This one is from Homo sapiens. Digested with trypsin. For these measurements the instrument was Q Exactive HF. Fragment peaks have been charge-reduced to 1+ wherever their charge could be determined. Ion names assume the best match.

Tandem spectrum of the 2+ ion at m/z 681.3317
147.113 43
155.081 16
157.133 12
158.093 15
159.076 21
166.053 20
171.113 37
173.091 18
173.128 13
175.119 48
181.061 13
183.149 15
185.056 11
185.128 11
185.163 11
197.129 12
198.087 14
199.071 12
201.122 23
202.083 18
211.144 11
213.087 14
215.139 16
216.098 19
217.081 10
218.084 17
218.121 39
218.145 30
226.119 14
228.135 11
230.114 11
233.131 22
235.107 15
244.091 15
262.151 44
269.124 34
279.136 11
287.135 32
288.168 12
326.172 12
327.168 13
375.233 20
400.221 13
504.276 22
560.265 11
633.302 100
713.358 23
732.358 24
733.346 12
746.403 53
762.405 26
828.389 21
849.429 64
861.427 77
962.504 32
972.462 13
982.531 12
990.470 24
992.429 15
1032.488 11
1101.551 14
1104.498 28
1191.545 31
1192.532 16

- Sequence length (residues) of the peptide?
  12 residues in total.

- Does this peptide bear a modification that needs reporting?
  No modifications to list.

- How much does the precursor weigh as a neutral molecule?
  1360.649 Da, which is the difference m/z − 1.00728 multiplied by 2.

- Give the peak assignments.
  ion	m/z
y1 +R	175.12
y2 +S	262.15
y3 +L	375.23
y4 +E	504.28
y6 +LE	746.40
y7 +D	861.43
y8 +E	990.47
y10 +SN	1191.55
b2 +GL	171.11
y1-NH3	158.09
y8-H2O	972.46

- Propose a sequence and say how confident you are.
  {"GLSNEDLEELSR": "99%"}